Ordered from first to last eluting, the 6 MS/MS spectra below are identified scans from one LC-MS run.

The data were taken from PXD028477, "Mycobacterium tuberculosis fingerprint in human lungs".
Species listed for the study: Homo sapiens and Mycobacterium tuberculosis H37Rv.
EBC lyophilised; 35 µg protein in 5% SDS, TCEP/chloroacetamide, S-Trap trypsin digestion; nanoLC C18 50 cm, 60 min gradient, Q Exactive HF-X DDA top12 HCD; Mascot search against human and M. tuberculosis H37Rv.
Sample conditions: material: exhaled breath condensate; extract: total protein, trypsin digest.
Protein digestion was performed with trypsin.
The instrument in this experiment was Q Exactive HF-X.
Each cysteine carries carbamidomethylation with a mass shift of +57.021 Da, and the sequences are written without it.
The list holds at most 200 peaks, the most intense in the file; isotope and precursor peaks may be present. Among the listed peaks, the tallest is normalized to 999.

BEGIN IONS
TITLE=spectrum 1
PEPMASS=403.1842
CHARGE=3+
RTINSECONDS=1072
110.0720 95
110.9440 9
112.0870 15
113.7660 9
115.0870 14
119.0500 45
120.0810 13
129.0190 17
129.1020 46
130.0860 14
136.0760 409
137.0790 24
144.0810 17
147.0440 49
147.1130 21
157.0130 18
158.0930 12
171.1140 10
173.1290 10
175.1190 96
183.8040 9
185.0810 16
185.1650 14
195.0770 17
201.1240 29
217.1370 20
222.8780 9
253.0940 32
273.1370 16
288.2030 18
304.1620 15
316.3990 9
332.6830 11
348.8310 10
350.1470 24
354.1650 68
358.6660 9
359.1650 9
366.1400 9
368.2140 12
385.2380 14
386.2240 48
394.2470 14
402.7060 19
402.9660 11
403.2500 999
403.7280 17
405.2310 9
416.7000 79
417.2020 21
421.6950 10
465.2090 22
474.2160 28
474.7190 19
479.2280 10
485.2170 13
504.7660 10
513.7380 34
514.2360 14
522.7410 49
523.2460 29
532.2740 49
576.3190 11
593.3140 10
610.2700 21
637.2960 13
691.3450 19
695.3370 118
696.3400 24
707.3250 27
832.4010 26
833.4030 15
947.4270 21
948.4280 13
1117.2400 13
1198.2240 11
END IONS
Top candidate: YPDHYEVER - almost certain
Theoretical neutral mass: 1206.5306 Da; Mass error: +0.2 ppm; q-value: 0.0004
Identified fragments:
mz,ion
110.0720,immonium H
112.0870,immonium R-NH3
136.0760,immonium Y
137.0790,immonium Y iso1
158.0930,y1-NH3
175.1190,y1
253.0940,DH internal
304.1620,y2
348.8310,y8+++
350.1470,PDH internal
416.7000,y6++
417.2020,y6++ iso1
465.2090,y7-H2O++
474.2160,y7++
474.7190,y7++ iso1
513.7380,y8-H2O++
514.2360,y8-H2O++ iso1
522.7410,y8++
523.2460,y8++ iso1
532.2740,y4
695.3370,y5
696.3400,y5 iso1
832.4010,y6
833.4030,y6 iso1
947.4270,y7
948.4280,y7 iso1

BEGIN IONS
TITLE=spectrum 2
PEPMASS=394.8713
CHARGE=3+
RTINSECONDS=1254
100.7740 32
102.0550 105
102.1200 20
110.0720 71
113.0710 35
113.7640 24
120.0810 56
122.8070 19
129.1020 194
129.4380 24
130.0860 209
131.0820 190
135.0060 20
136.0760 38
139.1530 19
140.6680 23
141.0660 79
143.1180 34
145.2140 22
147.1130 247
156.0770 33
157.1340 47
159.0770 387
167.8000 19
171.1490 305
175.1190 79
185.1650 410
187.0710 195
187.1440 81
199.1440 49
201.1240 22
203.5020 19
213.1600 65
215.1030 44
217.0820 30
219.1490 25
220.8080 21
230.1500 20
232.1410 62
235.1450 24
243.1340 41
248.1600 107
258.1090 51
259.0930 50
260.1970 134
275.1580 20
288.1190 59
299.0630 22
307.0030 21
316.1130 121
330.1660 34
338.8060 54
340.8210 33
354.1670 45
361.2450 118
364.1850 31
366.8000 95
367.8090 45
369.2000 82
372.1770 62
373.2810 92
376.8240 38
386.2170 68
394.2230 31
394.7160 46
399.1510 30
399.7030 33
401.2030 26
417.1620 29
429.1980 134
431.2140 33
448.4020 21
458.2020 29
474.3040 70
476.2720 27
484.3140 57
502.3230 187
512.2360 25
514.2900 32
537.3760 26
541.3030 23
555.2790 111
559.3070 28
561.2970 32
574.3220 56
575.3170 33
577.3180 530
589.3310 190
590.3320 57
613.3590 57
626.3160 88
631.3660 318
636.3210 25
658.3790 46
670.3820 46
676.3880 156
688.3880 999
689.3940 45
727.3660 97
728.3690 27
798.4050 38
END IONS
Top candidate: VVDAATAWHGR - highly likely
Theoretical neutral mass: 1181.5942 Da; Mass error: -1.8 ppm; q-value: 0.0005
Identified fragments:
mz,ion
110.0720,immonium H
171.1490,a2
175.1190,y1
199.1440,b2
232.1410,y2
364.1850,y6++
369.2000,y3
399.7030,y7++
555.2790,y4
626.3160,y5
727.3660,y6
728.3690,y6 iso1
798.4050,y7
Likely co-fragmented peptide: TGEELLK (2+, m/z 395.22): y1 147.1130, b2 159.0770, y2 260.1970, b3 288.1190, y3 373.2810, b4 417.1620, y4 502.3230, y5 631.3660, y6 688.3880

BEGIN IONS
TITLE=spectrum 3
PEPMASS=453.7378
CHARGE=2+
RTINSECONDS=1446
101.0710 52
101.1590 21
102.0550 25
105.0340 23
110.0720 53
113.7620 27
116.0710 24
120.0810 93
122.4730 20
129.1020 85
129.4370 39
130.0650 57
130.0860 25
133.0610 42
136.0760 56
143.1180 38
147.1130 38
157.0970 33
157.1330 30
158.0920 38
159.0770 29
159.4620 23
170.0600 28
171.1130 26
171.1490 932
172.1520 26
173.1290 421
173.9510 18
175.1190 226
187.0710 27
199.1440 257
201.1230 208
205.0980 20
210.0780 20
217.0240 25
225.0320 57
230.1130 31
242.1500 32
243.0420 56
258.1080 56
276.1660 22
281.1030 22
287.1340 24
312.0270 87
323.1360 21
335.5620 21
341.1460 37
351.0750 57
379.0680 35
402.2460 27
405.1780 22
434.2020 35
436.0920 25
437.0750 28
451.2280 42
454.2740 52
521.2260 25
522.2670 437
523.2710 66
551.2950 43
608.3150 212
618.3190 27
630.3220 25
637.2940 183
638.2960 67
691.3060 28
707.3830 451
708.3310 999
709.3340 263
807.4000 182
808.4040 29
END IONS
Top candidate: VVADAFER - almost certain
Theoretical neutral mass: 905.4607 Da; Mass error: +0.4 ppm; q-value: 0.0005
Identified fragments:
mz,ion
102.0550,immonium E
120.0810,immonium F
143.1180,VA-CO internal
158.0920,y1-NH3
159.0770,AD-CO internal
171.1130,VA internal
171.1490,a2
172.1520,a2 iso1
175.1190,y1
187.0710,AD internal
199.1440,b2
258.1080,ADA internal
287.1340,y2-NH3
405.1780,ADAF internal
434.2020,y3-NH3
451.2280,y3
522.2670,y4
523.2710,y4 iso1
637.2940,y5
638.2960,y5 iso1
691.3060,y6-NH3
708.3310,y6
709.3340,y6 iso1
807.4000,y7
808.4040,y7 iso1

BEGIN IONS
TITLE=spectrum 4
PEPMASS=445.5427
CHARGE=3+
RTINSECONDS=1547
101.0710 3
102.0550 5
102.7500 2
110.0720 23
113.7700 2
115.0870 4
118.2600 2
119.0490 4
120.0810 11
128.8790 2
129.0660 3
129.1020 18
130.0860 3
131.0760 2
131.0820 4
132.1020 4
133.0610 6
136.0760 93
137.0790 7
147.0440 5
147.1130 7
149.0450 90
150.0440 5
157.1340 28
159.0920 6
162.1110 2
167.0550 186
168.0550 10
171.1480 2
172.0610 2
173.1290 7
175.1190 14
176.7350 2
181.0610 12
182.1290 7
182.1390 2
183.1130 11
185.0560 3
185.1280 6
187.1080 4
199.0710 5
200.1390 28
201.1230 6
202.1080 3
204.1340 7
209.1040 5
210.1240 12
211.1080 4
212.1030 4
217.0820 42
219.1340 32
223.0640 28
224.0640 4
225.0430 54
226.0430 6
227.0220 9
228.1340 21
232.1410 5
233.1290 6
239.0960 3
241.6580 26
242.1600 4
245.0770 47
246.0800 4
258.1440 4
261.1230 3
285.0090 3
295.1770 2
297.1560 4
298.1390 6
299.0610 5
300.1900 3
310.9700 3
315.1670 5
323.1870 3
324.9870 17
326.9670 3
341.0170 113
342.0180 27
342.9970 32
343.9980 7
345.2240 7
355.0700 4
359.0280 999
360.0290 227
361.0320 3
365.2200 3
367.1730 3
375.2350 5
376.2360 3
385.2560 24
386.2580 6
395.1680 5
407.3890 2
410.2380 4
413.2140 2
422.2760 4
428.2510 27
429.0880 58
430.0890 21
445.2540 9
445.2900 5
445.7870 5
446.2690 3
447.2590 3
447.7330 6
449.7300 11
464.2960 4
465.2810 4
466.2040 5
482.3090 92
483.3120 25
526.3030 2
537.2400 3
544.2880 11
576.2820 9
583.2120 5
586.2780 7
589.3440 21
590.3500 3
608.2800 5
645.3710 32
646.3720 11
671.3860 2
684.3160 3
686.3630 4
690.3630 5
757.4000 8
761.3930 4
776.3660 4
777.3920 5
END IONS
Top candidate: YGSEHGDPFLGR - highly likely
Theoretical neutral mass: 1333.6051 Da; Mass error: +0.9 ppm; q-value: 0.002
Identified fragments:
mz,ion
102.0550,immonium E
110.0720,immonium H
120.0810,immonium F
136.0760,immonium Y
137.0790,immonium Y iso1
175.1190,y1
232.1410,y2
295.1770,y5++
345.2240,y3
449.7300,y8++
586.2780,y11++
589.3440,y5
590.3500,y5 iso1
686.3630,y6-H2O
761.3930,y7

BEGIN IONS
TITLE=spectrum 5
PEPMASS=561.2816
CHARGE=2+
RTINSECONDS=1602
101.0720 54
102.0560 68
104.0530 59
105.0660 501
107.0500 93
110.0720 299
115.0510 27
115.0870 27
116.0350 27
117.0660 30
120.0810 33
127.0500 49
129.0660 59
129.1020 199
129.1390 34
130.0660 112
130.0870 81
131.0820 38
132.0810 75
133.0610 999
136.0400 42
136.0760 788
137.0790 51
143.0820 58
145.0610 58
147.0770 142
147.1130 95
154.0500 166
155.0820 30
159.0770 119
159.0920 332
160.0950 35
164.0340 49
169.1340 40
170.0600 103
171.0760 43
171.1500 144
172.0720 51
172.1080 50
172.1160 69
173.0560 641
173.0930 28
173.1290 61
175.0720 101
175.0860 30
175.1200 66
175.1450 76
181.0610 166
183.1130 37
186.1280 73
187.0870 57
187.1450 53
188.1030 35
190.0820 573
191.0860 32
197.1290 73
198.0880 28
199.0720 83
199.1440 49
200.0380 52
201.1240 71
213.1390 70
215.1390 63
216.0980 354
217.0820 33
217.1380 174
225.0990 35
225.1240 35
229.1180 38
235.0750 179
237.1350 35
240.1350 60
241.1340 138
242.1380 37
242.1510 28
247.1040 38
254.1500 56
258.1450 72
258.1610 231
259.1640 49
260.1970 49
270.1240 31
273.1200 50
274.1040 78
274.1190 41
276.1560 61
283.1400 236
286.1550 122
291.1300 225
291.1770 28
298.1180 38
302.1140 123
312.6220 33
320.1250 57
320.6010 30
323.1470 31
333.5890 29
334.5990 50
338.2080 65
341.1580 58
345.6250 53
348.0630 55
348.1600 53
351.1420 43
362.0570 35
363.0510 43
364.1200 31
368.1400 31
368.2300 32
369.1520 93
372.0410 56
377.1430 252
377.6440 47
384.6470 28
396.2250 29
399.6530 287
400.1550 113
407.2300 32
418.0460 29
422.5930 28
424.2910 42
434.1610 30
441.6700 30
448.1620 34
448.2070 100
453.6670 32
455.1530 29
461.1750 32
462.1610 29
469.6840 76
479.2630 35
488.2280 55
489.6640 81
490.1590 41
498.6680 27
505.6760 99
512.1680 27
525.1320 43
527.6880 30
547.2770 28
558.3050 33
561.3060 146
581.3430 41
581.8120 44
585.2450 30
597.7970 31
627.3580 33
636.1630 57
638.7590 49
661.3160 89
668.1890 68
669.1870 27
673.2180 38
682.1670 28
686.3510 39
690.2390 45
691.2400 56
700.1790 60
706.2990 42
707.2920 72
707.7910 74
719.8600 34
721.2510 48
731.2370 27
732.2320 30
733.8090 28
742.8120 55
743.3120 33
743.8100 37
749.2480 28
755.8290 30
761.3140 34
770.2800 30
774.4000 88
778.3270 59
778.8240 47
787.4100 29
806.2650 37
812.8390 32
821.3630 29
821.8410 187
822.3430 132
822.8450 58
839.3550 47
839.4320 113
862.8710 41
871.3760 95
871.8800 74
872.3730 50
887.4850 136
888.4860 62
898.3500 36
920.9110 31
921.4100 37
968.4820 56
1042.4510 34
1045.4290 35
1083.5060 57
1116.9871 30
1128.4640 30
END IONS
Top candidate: SM(+15.99)LINVGDEK - highly likely
Theoretical neutral mass: 1120.5434 Da; Mass error: +4.7 ppm; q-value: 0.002
Identified fragments:
mz,ion
102.0560,immonium E
104.0530,immonium M
129.1020,y1-H2O
130.0870,y1-NH3
147.1130,y1
171.0760,b2-CH4SO
235.0750,b2
258.1450,y2-H2O
276.1560,y2
348.1600,b3
448.2070,y4
547.2770,y5
661.3160,y6
774.4000,y7
887.4850,y8
888.4860,y8 iso1

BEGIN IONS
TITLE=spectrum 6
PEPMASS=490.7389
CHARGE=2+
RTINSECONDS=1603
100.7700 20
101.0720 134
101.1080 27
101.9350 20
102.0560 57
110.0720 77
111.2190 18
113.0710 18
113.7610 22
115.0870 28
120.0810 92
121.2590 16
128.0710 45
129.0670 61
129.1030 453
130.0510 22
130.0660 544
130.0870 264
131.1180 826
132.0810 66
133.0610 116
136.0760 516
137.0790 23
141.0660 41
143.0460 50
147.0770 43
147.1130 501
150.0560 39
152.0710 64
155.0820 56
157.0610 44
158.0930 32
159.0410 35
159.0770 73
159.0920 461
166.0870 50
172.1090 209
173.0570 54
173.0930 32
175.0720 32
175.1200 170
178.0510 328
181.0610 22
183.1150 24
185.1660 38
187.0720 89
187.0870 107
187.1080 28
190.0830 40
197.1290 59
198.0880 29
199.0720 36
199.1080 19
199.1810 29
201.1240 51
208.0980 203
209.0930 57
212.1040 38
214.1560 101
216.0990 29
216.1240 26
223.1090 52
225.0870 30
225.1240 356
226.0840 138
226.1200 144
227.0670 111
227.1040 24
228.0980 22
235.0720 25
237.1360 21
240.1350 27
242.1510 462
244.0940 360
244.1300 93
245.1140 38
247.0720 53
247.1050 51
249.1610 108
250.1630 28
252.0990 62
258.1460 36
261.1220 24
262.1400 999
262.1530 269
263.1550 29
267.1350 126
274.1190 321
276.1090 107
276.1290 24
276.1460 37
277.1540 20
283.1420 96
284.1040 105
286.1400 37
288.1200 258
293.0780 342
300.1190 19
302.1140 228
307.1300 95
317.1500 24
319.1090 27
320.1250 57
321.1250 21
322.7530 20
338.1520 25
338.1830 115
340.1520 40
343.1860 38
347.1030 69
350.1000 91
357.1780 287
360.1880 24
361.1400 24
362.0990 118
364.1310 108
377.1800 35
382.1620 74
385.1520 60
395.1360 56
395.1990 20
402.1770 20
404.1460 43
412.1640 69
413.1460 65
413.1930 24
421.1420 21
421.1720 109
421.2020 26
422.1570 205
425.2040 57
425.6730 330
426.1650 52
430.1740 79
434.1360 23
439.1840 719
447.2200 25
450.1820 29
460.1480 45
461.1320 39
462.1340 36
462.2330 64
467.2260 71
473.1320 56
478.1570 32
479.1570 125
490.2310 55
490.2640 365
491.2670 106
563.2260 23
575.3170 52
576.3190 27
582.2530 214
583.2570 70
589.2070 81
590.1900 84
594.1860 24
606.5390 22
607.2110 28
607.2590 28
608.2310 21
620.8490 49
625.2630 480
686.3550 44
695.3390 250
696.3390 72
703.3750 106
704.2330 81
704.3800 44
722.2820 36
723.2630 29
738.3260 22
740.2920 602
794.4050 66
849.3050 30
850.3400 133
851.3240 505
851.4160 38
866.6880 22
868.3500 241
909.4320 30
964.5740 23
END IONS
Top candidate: ADVIDEYR - highly likely
Theoretical neutral mass: 979.4611 Da; Mass error: +2.2 ppm; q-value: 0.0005
Identified fragments:
mz,ion
102.0560,immonium E
136.0760,immonium Y
137.0790,immonium Y iso1
158.0930,y1-NH3
159.0770,a2
175.1200,y1
187.0720,b2
258.1460,a3
286.1400,b3
338.1830,y2
467.2260,y3
582.2530,y4
583.2570,y4 iso1
695.3390,y5
696.3390,y5 iso1
794.4050,y6
909.4320,y7